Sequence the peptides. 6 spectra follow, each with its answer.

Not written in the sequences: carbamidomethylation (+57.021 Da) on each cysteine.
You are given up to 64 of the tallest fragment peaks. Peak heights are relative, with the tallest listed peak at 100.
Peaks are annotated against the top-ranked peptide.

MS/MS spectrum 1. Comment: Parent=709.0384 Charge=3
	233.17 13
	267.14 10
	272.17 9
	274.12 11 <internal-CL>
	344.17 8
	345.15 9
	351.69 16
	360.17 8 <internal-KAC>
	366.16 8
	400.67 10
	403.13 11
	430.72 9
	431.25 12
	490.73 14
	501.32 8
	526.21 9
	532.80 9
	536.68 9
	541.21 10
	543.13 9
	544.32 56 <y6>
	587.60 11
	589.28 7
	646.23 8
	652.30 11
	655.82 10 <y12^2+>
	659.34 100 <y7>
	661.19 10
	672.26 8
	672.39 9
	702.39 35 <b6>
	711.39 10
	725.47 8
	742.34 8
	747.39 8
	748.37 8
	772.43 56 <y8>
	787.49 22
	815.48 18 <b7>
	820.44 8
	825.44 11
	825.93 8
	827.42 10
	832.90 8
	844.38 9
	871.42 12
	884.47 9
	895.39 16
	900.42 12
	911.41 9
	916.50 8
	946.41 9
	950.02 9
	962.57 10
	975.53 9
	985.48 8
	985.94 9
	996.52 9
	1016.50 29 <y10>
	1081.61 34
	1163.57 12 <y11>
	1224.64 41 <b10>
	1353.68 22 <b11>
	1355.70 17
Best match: TKKACLIFFDEIDAIGGAR
Match confidence: highly likely

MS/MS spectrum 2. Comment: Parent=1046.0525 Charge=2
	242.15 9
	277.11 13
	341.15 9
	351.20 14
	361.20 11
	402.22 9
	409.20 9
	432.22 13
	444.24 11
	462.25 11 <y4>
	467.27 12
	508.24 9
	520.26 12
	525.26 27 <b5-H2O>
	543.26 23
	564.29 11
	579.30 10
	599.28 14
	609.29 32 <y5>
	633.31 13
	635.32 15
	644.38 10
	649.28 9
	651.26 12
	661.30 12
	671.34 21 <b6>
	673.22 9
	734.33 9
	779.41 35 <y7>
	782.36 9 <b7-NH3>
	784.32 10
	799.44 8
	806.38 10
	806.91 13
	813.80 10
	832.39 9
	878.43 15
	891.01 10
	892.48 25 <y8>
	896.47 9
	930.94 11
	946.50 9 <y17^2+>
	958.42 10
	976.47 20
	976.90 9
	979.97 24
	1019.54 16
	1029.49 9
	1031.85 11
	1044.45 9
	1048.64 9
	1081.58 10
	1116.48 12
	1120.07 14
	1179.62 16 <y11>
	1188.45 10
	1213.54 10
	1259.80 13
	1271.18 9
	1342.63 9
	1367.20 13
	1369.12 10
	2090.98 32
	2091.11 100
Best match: AQETLQQLTSVLGLM(+15.99)ESVK
Match confidence: highly likely

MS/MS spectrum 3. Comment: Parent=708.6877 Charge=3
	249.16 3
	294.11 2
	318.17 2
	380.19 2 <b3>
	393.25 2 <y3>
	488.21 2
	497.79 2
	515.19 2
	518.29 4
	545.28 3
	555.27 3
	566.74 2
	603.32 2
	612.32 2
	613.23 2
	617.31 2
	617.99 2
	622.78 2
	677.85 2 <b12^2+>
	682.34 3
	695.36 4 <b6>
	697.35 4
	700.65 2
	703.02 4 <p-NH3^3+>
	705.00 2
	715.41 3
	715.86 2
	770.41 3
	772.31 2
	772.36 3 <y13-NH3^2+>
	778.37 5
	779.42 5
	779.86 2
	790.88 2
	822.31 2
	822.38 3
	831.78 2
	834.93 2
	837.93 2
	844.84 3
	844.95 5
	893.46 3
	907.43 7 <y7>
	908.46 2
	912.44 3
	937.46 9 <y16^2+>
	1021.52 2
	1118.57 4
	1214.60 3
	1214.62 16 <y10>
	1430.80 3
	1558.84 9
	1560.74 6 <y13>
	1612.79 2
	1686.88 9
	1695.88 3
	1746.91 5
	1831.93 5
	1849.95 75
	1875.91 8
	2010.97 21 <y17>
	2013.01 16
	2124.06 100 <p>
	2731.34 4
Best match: IHEAIMQSPPIHDFDVFK
Match confidence: almost certain

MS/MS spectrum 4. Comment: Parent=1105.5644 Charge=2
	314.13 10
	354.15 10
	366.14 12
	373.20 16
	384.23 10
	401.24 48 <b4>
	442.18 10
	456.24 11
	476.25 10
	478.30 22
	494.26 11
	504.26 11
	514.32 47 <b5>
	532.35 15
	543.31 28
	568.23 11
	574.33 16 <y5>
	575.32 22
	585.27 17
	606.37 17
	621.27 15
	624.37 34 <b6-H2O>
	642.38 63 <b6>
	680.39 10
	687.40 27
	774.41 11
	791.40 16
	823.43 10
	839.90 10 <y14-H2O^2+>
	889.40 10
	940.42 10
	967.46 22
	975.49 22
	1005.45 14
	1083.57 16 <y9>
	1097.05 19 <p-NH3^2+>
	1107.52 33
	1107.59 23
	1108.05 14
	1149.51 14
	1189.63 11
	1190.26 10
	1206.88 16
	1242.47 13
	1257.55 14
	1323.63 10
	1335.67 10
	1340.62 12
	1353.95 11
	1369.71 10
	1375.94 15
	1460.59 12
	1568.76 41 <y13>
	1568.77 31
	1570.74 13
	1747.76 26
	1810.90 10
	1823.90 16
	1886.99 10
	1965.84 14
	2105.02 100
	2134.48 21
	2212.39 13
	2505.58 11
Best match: VTTVLQPCDLFYQATQLGR
Match confidence: highly likely

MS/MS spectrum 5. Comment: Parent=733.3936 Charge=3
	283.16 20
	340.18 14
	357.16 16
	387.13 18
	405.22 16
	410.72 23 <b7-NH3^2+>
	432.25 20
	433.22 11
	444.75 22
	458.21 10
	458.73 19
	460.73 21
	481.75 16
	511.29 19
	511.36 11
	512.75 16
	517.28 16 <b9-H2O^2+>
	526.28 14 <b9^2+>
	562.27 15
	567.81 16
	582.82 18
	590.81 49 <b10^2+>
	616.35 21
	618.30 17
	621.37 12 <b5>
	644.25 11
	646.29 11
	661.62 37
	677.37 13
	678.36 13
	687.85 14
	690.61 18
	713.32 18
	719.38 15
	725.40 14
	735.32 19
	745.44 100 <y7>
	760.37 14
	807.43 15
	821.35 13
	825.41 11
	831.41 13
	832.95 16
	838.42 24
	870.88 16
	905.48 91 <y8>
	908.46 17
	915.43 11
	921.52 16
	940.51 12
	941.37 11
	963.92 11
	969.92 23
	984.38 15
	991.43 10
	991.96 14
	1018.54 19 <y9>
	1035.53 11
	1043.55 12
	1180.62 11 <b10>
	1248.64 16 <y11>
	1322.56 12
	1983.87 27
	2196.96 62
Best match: HKEILESITELCGSLVELK
Match confidence: highly likely

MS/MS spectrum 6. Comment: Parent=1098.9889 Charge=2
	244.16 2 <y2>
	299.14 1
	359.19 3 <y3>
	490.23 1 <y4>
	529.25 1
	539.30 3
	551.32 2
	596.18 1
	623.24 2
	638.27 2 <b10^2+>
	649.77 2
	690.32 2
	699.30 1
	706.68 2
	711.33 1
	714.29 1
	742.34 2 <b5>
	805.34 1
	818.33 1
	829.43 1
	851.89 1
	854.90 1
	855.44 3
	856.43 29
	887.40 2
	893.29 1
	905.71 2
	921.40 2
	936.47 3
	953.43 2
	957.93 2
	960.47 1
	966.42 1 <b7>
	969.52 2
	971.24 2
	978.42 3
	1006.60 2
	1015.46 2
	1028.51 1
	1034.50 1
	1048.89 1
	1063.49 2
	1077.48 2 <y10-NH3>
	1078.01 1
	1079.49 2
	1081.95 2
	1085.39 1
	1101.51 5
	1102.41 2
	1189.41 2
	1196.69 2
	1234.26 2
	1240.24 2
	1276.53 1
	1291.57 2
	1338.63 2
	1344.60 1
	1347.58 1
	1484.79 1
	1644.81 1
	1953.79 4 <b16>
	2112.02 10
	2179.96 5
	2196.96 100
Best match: YFFFHHSHGDTMTVMDPK
Match confidence: highly likely

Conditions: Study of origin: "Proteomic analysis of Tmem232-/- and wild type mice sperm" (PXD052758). The biological material was derived from Mus musculus. The study asks how loss of the transmembrane protein TMEM232 causes immotile, malformed sperm and male infertility in mice. Sperm from caudal epididymides of three Tmem232 knockout and three wild-type adult mice were compared by TMT-labelled quantitative proteomics. The digesting enzyme was trypsin. Which instrument? timsTOF Pro. Charge deconvolution was applied to those fragments whose charge was readable.